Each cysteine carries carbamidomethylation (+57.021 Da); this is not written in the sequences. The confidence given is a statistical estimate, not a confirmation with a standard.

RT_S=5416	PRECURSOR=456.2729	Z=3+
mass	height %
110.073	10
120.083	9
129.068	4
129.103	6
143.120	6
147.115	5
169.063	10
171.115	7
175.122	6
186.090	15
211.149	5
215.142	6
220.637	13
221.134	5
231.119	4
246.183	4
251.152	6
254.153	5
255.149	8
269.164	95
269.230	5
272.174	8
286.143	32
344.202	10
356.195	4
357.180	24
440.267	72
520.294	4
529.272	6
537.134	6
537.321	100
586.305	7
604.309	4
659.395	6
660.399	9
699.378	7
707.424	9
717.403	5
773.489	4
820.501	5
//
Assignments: 175.122 y(1) +R, 272.174 y(2) +P, 440.267 y(4) +PA, 220.637 y(4)^2, 537.321 y(5) +P, 269.164 y(5)^2, 707.424 y(7) +GI, 186.090 b(2) +GQ, 717.403 b(7), 255.149 y(2)-NH3, 520.294 y(5)-NH3, 169.063 b(2)-NH3, 143.120 int IG-CO, 171.115 int IG, 211.149 int IP, 215.142 int TL, 120.083 imm(F)
Rank 1: GQFTLIGIPPAPR (99%)
Modifications: none | Chemical formula: C64H103N17O16 | Error: +14.6 ppm | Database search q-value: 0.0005 | Source protein: Stress-70 protein, mitochondrial (HSPA9, P38646) | Position in protein: 501-513 | Species: Homo sapiens | Observed mass: 1365.797 Da | Residues whose order the peaks leave open: G1-Q2, F3-I6, P10-A11

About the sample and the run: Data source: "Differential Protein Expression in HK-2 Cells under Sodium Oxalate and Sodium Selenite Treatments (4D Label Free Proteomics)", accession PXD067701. Sample: Homo sapiens. Experimental condition: strain: HK-2; material: cells. Digestion of the proteins employed trypsin. Peptides were fragmented with HCD and the spectra were recorded on Q Exactive.